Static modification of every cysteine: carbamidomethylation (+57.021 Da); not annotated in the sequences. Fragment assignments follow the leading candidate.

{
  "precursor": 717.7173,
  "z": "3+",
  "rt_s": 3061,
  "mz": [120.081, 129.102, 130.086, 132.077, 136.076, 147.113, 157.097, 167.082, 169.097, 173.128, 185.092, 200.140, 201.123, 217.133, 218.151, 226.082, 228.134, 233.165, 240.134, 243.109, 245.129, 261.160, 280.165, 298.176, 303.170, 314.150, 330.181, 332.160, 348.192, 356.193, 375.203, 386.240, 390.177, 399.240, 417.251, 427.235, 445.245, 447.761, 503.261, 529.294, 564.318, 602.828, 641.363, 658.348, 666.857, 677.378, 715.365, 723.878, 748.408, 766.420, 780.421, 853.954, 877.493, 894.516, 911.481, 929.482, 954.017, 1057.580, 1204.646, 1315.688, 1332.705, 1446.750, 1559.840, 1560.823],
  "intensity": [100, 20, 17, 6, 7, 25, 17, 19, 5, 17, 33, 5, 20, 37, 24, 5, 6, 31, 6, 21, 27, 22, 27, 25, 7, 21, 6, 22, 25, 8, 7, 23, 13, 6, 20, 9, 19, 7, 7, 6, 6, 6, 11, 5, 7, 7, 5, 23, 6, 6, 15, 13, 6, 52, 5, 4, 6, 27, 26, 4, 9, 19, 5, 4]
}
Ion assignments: 120.081 is immonium F; 129.102 is y1-H2O; 130.086 is y1-NH3; 136.076 is immonium Y; 147.113 is y1; 157.097 is internal-PS-CO; 167.082 is internal-PS-H2O; 169.097 is internal-PA; 185.092 is internal-PS; 200.140 is y2-H2O; 201.123 is y2-NH3; 217.133 is a2; 218.151 is y2; 228.134 is internal-IN; 233.165 is internal-LF-CO; 240.134 is internal-PAA; 243.109 is internal-NQ; 245.129 is b2; 261.160 is internal-LF; 280.165 is internal-PSL-H2O; 298.176 is internal-PSL; 314.150 is b3-H2O; 330.181 is internal-SLF-H2O; 332.160 is b3; 348.192 is internal-SLF; 356.193 is internal-INQ; 375.203 is internal-FIN; 386.240 is y4; 390.177 is internal-NQF; 399.240 is y8^2; 417.251 is a4; 427.235 is b4-H2O; 445.245 is b4; 447.761 is y9^2; 503.261 is internal-FINQ; 529.294 is y10^2; 602.828 is y11^2; 641.363 is y7; 658.348 is y12-NH3^2; 666.857 is y12^2; 715.365 is y13-NH3^2; 723.878 is y13^2; 780.421 is y14^2; 853.954 is y15^2; 877.493 is y9-NH3; 894.516 is y9; 929.482 is b8-H2O; 954.017 is y17^2; 1057.580 is y10; 1204.646 is y11; 1315.688 is y12-NH3; 1332.705 is y12; 1446.750 is y13; 1559.840 is y14
Candidate: FPSLFINQFYPRPGTPAAK (very high)
PTMs: none
Formula: C104H151N25O25
Monoisotopic mass: 2150.1313 Da
Mass error: -0.6 ppm
Explained intensity: 93%
Precursor neutral mass: 2150.130 Da

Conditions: Sample details: run type: standard. Dissociation method: HCD. The peptides are synthetic standards.